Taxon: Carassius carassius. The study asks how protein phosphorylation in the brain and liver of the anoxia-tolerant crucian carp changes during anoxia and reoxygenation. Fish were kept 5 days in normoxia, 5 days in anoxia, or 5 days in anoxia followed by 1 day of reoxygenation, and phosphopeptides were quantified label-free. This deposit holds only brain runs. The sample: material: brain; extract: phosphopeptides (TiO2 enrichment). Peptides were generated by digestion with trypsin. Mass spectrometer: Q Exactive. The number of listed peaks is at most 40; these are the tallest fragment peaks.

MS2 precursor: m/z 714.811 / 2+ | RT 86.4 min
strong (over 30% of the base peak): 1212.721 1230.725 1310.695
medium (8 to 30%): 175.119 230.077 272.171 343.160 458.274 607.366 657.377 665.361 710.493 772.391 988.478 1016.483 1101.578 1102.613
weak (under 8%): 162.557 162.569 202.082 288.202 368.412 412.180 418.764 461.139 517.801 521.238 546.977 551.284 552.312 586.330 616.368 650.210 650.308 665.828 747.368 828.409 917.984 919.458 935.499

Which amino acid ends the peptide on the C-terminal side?
Arginine (R)

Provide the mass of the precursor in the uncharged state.
Subtract 1.00728 from the m/z and multiply the result by 2: 1427.607 Da.

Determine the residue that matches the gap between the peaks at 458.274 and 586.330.
It works out to 128.056, which fits glutamine (Q) (residue mass 128.059).

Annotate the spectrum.
175.119: y1, 272.171: y2, 458.274: y4, 586.330: y5, 657.377: y6, 772.391: y7, 919.458: y8, 230.077: b2, 343.160: b3, 988.478: y9-98, 1101.578: y10-98, 551.284: y10-98(2+), 412.180: b4-98, 202.082: a2, 665.828: p-98(2+)

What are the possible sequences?
NDLS(ph)FDAQSVPR (confidence 0.99)

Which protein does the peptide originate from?
Cyclic AMP-responsive element-binding protein 1a (creb1a, A0A6P6JKA9, Carassius auratus), residues 117 to 128 (other genes whose proteins hold it: 1).